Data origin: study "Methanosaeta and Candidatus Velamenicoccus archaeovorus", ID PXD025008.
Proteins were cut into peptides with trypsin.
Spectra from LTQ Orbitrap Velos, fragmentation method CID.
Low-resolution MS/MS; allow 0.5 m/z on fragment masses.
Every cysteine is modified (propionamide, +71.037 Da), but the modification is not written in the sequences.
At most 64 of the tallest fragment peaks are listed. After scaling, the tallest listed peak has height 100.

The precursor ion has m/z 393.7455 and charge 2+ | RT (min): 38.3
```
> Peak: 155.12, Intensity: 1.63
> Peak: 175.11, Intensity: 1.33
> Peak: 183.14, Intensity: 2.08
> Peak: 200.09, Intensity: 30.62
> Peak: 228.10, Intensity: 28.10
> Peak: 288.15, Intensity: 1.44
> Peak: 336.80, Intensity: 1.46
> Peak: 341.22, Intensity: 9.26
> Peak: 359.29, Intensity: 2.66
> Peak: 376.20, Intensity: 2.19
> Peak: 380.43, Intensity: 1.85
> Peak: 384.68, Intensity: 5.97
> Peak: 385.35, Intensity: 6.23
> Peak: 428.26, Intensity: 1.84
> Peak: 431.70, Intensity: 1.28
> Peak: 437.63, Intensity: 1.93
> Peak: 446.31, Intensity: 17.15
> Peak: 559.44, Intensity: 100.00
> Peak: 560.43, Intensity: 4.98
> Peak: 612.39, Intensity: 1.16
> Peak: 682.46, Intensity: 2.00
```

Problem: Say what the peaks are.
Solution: 559.44 (y5); 200.09 (a2); 228.10 (b2); 446.31 (y4); 341.22 (b3); 384.68 (parent-H2O^2+); 560.43 (y5 isotope); 359.29 (y3); 175.11 (y1); 612.39 (b6)

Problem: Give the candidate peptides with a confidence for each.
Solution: NILSAIR
Confidence in the match: 99%

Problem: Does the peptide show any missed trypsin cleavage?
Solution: Zero missed sites.

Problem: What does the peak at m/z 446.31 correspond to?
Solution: Peak m/z 446.31 -> y4: the last 4 residues (SAIR), charge 1+.

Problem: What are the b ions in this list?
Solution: b2, b3 and b6.

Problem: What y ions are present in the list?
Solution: y1, y3, y4 and y5.